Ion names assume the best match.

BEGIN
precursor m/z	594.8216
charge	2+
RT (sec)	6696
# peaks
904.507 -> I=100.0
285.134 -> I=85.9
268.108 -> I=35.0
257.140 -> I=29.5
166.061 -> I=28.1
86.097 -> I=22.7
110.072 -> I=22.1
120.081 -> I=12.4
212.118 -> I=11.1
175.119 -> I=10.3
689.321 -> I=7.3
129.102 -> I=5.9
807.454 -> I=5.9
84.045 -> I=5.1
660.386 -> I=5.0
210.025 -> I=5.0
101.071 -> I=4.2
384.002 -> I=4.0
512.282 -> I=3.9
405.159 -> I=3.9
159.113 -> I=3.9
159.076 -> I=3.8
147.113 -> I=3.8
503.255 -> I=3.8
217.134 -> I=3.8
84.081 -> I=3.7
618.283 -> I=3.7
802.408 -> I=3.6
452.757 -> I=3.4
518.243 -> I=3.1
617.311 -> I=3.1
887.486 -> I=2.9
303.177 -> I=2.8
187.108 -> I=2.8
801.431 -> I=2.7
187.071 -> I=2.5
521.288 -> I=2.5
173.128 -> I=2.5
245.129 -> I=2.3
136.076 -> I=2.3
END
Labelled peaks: 86.097 (imm. L/I), 110.072 (imm. H), 120.081 (imm. F), 175.119 (y1), 217.134 (int PF-28), 245.129 (int PF), 257.140 (a2), 285.134 (b2), 405.159 (int PFC[+57.0215]), 452.757 (y7^2), 518.243 (int PFC[+57.0215]L), 521.288 (y8^2), 617.311 (int PFC[+57.0215]LV), 660.386 (y5), 807.454 (y6), 887.486 (y7-17), 904.507 (y7)
Match: FHPFC[+57.0215]LVLR
Probability: 99%
Mods: carbamidomethylation on C5
Chemical formula: C57H85N15O11S
Share of listed intensity explained: 68%
Bond coverage: 5 of 8
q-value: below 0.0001
Source protein: Gasdermin-A (GSDMA, Q96QA5)
Position in protein: 33-41
Species: Homo sapiens
Measured neutral mass: 1187.629 Da
Order not shown by the fragments: C5-L8

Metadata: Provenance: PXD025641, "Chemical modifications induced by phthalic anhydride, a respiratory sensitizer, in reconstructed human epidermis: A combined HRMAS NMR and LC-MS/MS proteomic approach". Sample origin: Homo sapiens. Conditions of this sample: material: reconstructed human epidermis; treatment: phthalic anhydride (13C). Peptides were generated by digestion with trypsin. The instrument used was Q Exactive HF.